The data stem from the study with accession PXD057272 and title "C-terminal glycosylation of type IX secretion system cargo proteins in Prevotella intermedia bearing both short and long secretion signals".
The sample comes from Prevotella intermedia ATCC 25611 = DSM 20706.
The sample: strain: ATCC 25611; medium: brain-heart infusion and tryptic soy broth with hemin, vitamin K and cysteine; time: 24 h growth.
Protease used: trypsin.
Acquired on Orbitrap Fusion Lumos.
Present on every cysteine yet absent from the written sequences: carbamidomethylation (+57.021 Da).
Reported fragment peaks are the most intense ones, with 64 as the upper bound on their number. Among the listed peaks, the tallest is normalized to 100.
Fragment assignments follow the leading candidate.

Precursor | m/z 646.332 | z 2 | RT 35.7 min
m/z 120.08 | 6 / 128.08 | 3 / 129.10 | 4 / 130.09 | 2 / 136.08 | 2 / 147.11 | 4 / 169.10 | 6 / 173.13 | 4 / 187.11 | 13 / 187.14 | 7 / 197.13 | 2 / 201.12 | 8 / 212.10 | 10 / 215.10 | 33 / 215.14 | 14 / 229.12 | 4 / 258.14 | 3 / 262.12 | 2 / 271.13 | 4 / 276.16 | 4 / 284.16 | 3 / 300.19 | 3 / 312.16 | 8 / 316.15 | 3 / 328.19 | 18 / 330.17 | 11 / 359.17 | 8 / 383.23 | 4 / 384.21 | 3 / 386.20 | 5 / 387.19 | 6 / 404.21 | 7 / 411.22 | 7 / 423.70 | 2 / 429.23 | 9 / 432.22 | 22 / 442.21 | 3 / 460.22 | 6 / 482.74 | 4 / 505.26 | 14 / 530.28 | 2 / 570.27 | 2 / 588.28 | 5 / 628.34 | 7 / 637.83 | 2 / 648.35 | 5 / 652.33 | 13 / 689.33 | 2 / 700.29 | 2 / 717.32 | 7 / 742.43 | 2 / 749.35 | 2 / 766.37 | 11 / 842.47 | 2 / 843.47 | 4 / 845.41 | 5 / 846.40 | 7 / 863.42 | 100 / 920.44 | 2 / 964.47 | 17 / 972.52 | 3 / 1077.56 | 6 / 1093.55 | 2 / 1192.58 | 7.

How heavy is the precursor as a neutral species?
Using (m/z − 1.00728) × 2, the mass is 1290.649 Da.

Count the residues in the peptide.
Peptide length = 11 residues.

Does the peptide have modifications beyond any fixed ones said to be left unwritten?
None.

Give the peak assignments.
147.11 [y1], 276.16 [y2], 404.21 [y3], 505.26 [y4], 652.33 [y5], 766.37 [y6], 863.42 [y7], 432.22 [y7 2+], 964.47 [y8], 482.74 [y8 2+], 1077.56 [y9], 1192.58 [y10], 215.10 [b2], 328.19 [b3], 429.23 [b4], 129.10 [y1-H2O], 130.09 [y1-NH3], 258.14 [y2-H2O], 386.20 [y3-H2O], 387.19 [y3-NH3], 749.35 [y6-NH3], 845.41 [y7-H2O], 846.40 [y7-NH3], 423.70 [y7-NH3 2+], 530.28 [y9-H2O 2+], 588.28 [y10-NH3 2+], 411.22 [b4-H2O], 187.11 [a2], 300.19 [a3], 187.14 [LT-CO internal], 197.13 [LT-H2O internal], 201.12 [DL-CO internal], 212.10 [PN internal], 215.14 [LT internal], 229.12 [DL internal], 262.12 [NF internal], 312.16 [DLT-H2O internal], 330.17 [DLT internal], 359.17 [PNF internal], 460.22 [TPNF internal], 717.32 [PNFTQE internal], 120.08 [Imm-F]

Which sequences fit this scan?
VDLTPNFTQEK
Confidence: high, 99%

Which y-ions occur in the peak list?
y1, y2, y3, y4, y5, y6, y7, y8, y9 and y10.

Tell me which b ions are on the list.
b2, b3 and b4.

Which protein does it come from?
Small ribosomal subunit protein uS3 (rpsC, A0A1P8JJP2), residues 210 to 220; number of other genes with the same peptide: 1.